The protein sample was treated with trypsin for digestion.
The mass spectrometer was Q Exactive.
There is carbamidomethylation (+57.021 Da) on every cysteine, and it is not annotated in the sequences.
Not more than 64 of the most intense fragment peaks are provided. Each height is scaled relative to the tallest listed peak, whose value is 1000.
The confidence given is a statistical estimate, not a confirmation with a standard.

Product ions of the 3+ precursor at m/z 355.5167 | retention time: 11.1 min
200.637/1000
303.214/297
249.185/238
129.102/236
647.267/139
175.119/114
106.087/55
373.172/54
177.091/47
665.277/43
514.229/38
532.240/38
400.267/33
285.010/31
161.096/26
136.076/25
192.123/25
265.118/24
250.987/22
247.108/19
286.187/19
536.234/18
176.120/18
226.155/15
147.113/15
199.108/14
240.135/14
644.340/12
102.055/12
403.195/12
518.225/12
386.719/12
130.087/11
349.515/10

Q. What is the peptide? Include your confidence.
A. EYKEDPKR
Estimated probability: 99%

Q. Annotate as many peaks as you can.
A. 175.119 (y1+) | 303.214 (y2+) | 400.267 (y3+) | 200.637 (y3++) | 644.340 (y5+) | 386.719 (y6++) | 665.277 (b5+) | 286.187 (y2-NH3+) | 192.123 (y3-NH3++) | 403.195 (b3-H2O+) | 532.240 (b4-H2O+) | 647.267 (b5-H2O+) | 102.055 (a1+) | 265.118 (a2+) | 349.515 (p-H2O+++) | 226.155 (internal PK) | 373.172 (internal KED) | 536.234 (internal YKED) | 136.076 (Imm-Y) | 176.120 (y1+ 13C)

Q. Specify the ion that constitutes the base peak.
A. The ion y3++ accounts for m/z 200.637: the last 3 residues (PKR), charge 2+.